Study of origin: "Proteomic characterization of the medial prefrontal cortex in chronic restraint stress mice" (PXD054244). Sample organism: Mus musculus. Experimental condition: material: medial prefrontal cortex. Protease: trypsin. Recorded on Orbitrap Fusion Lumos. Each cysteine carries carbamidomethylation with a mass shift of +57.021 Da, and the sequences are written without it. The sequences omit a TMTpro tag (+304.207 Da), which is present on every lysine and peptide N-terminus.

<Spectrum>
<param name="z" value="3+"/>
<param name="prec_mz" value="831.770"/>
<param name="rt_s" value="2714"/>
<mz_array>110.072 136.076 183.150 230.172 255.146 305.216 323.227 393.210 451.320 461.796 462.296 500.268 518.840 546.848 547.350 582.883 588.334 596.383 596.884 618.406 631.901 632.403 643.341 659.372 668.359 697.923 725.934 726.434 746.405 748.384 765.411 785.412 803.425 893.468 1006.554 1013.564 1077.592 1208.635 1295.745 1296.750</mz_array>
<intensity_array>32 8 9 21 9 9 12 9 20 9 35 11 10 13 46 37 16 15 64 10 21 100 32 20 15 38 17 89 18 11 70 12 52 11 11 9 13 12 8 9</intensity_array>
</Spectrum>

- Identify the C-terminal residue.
  Arginine (R).

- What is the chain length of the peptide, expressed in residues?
  22 residues.

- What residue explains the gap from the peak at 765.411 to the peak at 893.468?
  That is a gap of 128.057, so it matches glutamine (Q) (residue mass 128.059).

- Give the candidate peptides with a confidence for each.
  #1 GPEASGPLSNAMALQPPAPMPR, probability 0.99

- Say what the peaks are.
  m/z 500.27: y4+
m/z 668.36: y6+
m/z 765.41: y7+
m/z 893.47: y8+
m/z 1006.55: y9+
m/z 1077.59: y10+
m/z 1208.64: y11+
m/z 588.33: b3+
m/z 659.37: b4+
m/z 746.41: b5+
m/z 803.43: b6+
m/z 1013.56: b8+
m/z 255.15: y2-NH3+
m/z 748.38: y7-NH3+
m/z 785.41: b6-H2O+
m/z 305.22: tag ion

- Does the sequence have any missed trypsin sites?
  No, none.

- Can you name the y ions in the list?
  y4, y6, y7, y8, y9, y10 and y11.